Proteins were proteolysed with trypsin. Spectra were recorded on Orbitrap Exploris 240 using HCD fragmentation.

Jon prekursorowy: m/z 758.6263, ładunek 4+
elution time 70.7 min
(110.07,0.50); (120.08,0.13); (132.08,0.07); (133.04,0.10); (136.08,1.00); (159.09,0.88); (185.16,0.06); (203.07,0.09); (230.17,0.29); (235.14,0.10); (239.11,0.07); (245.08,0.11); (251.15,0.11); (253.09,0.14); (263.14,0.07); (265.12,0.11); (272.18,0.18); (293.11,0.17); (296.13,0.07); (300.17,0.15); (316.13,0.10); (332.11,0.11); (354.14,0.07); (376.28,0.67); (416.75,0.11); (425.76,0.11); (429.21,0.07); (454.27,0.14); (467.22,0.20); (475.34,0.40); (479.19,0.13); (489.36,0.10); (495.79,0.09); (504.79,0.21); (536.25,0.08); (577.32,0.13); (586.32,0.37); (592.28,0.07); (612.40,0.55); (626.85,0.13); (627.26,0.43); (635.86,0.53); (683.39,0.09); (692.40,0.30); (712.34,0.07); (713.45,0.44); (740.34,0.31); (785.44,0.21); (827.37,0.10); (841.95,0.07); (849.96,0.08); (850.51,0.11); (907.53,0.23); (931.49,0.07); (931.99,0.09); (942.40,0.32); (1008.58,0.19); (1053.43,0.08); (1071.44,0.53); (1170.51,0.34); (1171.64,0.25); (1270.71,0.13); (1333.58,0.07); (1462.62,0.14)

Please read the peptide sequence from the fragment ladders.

The precursor ion at m/z 758.6263 carries charge 4+, so its neutral mass is 3030.476 Da.

The y-ion series, read from the C-terminus, with a start of 19.018 (water plus a proton):
y1 376.28: +357.26 = K(+229.16)
y2 475.34: +99.06 = V
y3 612.40: +137.06 = H
y4 713.45: +101.05 = T
y5 850.51: +137.06 = H
y6 907.53: +57.02 = G
y7 1008.58: +101.05 = T
y8 1171.64: +163.06 = Y
y9 1270.71: +99.07 = V
From the final y ion to the whole peptide (MH+): 1760.77 = a gap of unknown composition

Stepping through the b ions from the N-terminus, beginning from a proton (1.007):
b2 253.09: +252.08 = perhaps D + H (order unknown)
b3 354.14: +101.05 = T
b4 467.22: +113.08 = L/I
b5 627.26: +160.04 = C(+57.02)
b6 740.34: +113.08 = L/I
b7 827.37: +87.03 = S
b8 942.40: +115.03 = D
b9 1071.44: +129.04 = E
b10 1170.51: +99.07 = V
b11 1333.58: +163.07 = Y
b12 1462.62: +129.04 = E

Given the precursor mass, the b ion at 1462.62 and the y ion at 1270.71 break bonds that are 299.16 apart: perhaps L/I + W (order unknown)

Putting the steps together: [252.08 Da]TLC(+57.02)LSDEVYE[299.16 Da]VYTGHTHVK(+229.16). This is not a full sequence. L stands for leucine or isoleucine, which have the same mass.

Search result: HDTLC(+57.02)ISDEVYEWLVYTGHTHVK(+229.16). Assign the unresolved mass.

HD accounts for the 252.08 gap (calc. 252.086).
WL accounts for the 299.16 gap (calc. 299.163).
The peptide's calculated mass is 3030.475 Da.

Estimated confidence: high
Peaks accounted for: 376.28 y1, 475.34 y2, 612.40 y3, 713.45 y4, 850.51 y5, 425.76 y5++, 907.53 y6, 454.27 y6++, 1008.58 y7, 504.79 y7++, 1171.64 y8, 586.32 y8++, 1270.71 y9, 635.86 y9++, 692.40 y10++, 785.44 y11++, 849.96 y12++, 931.49 y13++, 253.09 b2, 354.14 b3, 467.22 b4, 627.26 b5, 740.34 b6, 827.37 b7, 942.40 b8, 1071.44 b9, 1170.51 b10, 1333.58 b11, 1462.62 b12, 416.75 y5-H2O++, 495.79 y7-H2O++, 577.32 y8-H2O++, 626.85 y9-H2O++, 683.39 y10-H2O++, 1053.43 b9-H2O, 712.34 a6, 203.07 SD internal, 235.14 VY-CO internal, 239.11 HT internal, 245.08 DE internal, 263.14 VY internal, 265.12 YT internal, 272.18 WL-CO internal, 293.11 YE internal, 296.13 TGH internal, 300.17 WL internal, 316.13 EW internal, 332.11 SDE internal, 429.21 EWL internal, 479.19 YEW internal, 592.28 YEWL internal, 110.07 Imm-H, 133.04 Imm-C(cam), 136.08 Imm-Y, 159.09 Imm-W, 230.17 whole tag, 931.99 y13++ isotope